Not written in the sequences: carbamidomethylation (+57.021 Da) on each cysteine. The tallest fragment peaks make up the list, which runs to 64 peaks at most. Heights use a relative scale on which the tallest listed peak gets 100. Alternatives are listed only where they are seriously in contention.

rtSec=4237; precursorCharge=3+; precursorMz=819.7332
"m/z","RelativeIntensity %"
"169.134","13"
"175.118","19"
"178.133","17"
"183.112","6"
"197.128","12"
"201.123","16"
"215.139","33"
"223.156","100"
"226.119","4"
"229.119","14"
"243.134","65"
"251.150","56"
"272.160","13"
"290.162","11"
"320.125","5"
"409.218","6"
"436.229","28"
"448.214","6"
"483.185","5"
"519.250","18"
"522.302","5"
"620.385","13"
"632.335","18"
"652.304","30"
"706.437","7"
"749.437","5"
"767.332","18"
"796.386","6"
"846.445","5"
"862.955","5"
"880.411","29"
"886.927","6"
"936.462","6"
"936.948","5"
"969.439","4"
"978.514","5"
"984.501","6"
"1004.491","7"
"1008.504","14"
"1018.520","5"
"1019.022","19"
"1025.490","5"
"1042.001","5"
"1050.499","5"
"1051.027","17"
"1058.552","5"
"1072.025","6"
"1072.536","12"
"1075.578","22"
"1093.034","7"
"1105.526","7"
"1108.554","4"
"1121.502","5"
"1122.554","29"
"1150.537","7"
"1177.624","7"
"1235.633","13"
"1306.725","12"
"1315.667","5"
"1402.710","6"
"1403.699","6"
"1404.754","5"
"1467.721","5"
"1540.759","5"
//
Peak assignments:
- 175.118: y1
- 436.229: y3
- 652.304: y5
- 767.332: y6
- 880.411: y7
- 1008.504: y8
- 1122.554: y9
- 1235.633: y10
- 886.927: y15^2
- 251.150: b2
- 409.218: b4
- 522.302: b5
- 1004.491: b9
- 1105.526: y9-NH3
- 223.156: a2
- 183.112: int(IS-H2O)
- 201.123: int(IS)
- 229.119: int(LD)
- 272.160: int(ISA)
- 320.125: int(GFD)
- 483.185: int(YGFD)
Ranked matches:
1. HISALYGFDAM(ox)INKLDTDFNR, probability 0.99
Formula: C109H165N29O34S; Explained intensity: 49%; Bonds covered: 13 of 20; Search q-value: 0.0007; Organism: Dreissena polymorpha; Order not shown by the fragments: H1-I2, S3-A4, G7-D9, A10-M11, T17-D18, F19-N20

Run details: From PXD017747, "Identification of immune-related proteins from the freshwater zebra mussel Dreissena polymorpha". The biological source of the sample is Dreissena polymorpha. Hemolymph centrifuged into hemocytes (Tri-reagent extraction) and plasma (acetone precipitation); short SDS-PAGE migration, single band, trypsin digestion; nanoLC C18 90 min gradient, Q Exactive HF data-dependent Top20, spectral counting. Cleavage enzyme: trypsin. Instrument used: Q Exactive HF.